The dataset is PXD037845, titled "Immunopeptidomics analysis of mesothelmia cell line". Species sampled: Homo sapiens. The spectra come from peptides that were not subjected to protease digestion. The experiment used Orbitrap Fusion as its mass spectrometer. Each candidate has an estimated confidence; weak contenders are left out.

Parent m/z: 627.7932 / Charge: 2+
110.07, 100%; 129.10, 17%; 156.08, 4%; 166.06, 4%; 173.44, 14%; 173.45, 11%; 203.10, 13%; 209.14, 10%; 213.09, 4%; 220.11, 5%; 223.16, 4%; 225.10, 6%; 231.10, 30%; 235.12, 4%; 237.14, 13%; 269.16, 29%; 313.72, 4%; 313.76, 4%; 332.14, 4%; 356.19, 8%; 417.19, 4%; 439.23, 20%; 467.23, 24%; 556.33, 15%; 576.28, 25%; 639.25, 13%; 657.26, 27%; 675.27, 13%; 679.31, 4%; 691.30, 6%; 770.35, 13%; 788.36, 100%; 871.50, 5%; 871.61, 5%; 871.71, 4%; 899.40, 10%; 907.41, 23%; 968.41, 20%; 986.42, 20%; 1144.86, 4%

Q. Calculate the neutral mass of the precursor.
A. The value is 1253.572 Da, the product of (m/z − 1.00728) and 2.

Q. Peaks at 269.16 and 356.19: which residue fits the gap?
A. Gap of 87.03 observed, consistent with residue mass 87.03 for serine (S).

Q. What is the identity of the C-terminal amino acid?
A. Leucine or isoleucine, written L/I.

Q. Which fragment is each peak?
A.
269.16  y(2)
356.19  y(3)
576.28  y(5)
691.30  y(6)
788.36  y(7)
231.10  b(2)
467.23  b(4)
679.31  b(6)
899.40  b(8)
986.42  b(9)
770.35  y(7)-H2O
907.41  y(8)-H2O
213.09  b(2)-H2O
968.41  b(9)-H2O
203.10  a(2)
439.23  a(4)
209.14  int(VH-CO)
225.10  int(SH)
235.12  int(HP)
237.14  int(VH)
657.26  int(PDYGSH)
110.07  H immonium

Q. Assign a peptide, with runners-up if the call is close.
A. TEVHPDYGSHI (0.99)

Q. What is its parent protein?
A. Catalase (CAT, P04040), residues 483 to 493.